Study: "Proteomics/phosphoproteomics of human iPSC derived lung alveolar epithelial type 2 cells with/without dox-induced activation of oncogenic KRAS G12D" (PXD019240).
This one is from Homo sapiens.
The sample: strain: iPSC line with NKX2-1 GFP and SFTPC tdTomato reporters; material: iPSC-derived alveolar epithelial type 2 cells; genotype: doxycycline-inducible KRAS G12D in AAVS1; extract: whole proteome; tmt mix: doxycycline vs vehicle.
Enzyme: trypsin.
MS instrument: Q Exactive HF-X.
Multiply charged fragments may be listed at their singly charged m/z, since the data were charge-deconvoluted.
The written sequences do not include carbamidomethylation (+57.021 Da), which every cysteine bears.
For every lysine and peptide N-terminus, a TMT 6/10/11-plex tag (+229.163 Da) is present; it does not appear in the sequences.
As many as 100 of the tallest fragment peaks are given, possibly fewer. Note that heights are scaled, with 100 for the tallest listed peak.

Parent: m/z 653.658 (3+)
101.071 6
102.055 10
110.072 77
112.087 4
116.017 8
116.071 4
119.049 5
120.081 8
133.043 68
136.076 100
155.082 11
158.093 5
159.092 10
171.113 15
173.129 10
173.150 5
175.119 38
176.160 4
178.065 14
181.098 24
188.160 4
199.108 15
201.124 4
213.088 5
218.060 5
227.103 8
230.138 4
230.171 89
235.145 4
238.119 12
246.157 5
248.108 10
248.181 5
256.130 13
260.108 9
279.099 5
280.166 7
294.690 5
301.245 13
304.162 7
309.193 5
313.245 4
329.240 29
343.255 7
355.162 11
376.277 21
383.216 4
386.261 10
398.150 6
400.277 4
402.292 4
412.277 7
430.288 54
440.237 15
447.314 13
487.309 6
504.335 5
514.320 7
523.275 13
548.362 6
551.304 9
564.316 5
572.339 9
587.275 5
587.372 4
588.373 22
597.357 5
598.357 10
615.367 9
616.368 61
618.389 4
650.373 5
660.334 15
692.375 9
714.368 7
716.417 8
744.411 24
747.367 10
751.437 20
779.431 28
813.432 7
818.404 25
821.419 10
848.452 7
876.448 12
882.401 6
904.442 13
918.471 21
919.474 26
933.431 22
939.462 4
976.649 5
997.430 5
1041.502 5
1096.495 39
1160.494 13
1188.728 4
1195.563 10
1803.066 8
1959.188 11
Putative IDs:
1. LGNTECHPEQFLER, 99%
Theoretical neutral mass: 1957.9519 Da
Cleavages seen: 12 of 13
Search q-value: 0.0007
Protein: Protein TASOR (TASOR, Q9UK61)
Protein positions: 1255-1268
Peaks accounted for: 230.17 = cleaved tag | 110.07 = Imm-H | 133.04 = Imm-C(cam) | 175.12 = y1 | 744.41 = b5 | 918.47 = y7 | 904.44 = b6 | 876.45 = a6 | 102.06 = Imm-E | 821.42 = y6 | 615.37 = b4 | 692.38 = y5 | 716.42 = a5 | 120.08 = Imm-F | 514.32 = b3 | 304.16 = y2 | 343.26 = b1 | 101.07 = Imm-Q | 158.09 = y1-NH3 | 564.32 = y4 | 1041.50 = b7 | 597.36 = b4-H2O | 587.37 = a4 | 112.09 = Imm-R-NH3 | 400.28 = b2